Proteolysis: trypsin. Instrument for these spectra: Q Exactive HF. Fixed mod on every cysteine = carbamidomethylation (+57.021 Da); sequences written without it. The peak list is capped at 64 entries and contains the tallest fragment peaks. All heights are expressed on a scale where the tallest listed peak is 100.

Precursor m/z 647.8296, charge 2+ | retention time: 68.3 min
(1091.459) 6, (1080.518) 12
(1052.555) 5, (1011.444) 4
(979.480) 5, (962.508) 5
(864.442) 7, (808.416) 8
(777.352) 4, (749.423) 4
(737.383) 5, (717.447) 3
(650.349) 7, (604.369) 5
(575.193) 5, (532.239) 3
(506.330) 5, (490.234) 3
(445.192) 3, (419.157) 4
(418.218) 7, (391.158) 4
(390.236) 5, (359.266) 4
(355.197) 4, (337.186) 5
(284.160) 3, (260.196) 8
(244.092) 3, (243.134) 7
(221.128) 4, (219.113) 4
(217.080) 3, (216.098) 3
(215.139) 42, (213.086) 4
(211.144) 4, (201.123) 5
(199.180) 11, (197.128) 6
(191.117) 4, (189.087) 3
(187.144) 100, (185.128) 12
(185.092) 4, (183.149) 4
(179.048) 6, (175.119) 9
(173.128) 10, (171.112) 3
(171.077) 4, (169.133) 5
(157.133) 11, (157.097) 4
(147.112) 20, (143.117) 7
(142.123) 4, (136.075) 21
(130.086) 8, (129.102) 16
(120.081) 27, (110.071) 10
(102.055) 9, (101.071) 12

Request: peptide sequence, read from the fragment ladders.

The precursor at m/z 647.8296 with charge 2+ has a neutral mass of 1293.645 Da.

y ions in order from the C-terminus, measured from water plus a proton (19.018):
y1 147.112: +128.094 = K
y2 260.196: +113.084 = L/I
y3 359.266: +99.070 = V
y4 506.330: +147.064 = F
y6 749.423: +243.093 = tentatively D + Q, or E + N, or G + W, order unknown
y7 864.442: +115.019 = D
y8 979.480: +115.038 = D
y9 1080.518: +101.038 = T
What is left from the last y ion to MH+: 214.13 = tentatively L/I + T, order unknown

Combined: (214.13 Da)TDD(243.093 Da)FVLK. These steps give only the mass of each gap. L is written for L/I.

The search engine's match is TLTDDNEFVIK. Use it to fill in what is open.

Gap 214.13 -> TL (214.132)
Gap 243.093 -> NE (243.086)
The peptide's calculated mass is 1293.645 Da.

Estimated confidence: 99%
Fragment ions: {"y1": 147.112, "y2": 260.196, "y3": 359.266, "y4": 506.330, "y6": 749.423, "y7": 864.442, "y8": 979.480, "y8 2+": 490.234, "y9": 1080.518, "b2": 215.139, "y1-H2O": 129.102, "y1-NH3": 130.086, "b2-H2O": 197.128, "a2": 187.144, "int. TD-CO": 189.087, "int. NE-CO": 216.098, "int. TD": 217.080, "int. NE": 244.092, "int. NEF": 391.158, "int. LTDD": 445.192, "E immonium": 102.055, "F immonium": 120.081}